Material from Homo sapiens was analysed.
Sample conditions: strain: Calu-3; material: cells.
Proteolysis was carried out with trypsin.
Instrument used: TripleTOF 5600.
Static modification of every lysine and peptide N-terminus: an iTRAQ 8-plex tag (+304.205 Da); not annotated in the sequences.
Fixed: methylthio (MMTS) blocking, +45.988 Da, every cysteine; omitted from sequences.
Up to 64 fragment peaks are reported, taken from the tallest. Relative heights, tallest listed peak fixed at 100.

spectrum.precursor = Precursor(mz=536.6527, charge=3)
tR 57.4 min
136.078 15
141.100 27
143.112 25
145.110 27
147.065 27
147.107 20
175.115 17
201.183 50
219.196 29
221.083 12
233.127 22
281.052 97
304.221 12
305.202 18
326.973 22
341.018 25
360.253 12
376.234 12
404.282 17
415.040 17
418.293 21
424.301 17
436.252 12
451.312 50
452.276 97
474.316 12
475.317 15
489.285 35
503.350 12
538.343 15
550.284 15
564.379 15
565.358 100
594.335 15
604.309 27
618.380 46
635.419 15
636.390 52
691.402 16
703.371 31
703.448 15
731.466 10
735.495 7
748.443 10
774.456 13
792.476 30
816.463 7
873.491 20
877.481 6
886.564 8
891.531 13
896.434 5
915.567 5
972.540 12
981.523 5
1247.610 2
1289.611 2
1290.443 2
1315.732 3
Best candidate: FLAVGLVDNTVR [99%]
Molecular formula: C66[13C]7H122N19[15N]O20; Bonds covered: 8 of 11; Organism: Homo sapiens; Observed mass: 1606.936 Da
Annotated peaks:
m/z 489.285: y4
m/z 604.309: y5 +D
m/z 703.371: y6 +V
m/z 816.463: y7 +L
m/z 873.491: y8 +G
m/z 972.540: y9 +V
m/z 452.276: b1 +F
m/z 565.358: b2 +L
m/z 636.390: b3 +A
m/z 618.380: b3-H2O